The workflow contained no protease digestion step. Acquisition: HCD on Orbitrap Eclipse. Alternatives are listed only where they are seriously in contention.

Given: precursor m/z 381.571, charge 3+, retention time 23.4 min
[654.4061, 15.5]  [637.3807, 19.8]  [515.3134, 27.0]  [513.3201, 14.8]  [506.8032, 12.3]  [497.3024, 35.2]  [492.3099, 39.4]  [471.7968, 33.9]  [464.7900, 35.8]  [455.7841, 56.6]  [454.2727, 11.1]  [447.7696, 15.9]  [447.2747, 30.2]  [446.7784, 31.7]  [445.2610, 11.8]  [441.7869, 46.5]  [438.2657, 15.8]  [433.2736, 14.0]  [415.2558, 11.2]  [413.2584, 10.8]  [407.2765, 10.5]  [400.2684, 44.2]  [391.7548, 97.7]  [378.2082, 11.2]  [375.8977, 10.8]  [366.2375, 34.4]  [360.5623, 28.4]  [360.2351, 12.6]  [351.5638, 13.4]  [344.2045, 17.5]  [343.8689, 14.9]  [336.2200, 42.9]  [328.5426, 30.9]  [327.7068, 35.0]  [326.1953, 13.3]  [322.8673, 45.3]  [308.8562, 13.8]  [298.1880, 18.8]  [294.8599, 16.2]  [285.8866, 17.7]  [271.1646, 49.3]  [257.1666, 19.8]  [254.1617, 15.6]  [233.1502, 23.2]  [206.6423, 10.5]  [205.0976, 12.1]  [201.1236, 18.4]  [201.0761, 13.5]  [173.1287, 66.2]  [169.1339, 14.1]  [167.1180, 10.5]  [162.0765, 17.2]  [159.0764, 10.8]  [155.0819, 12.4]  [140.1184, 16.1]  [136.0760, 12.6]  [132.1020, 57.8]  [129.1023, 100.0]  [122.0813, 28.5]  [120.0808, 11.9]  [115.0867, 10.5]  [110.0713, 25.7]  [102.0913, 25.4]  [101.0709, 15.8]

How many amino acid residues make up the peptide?
Residues: 9.

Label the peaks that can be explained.
ion	m/z
y1 +L	132.10
y2 +T	233.15
b3^2+ +RVR	206.64
b4^2+ +E	271.16
b5 +L	654.41
b5^2+	327.71
b6^2+ +K	391.75
b7^2+ +Q	455.78
b2-NH3^2+	120.08
b5-NH3	637.38
b7-H2O^2+	446.78
b7-NH3^2+	447.27
b8-H2O^2+	497.30
prec-NH3^3+	375.90
immonium Q	101.07

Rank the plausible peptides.
RVRELKQTL (0.99)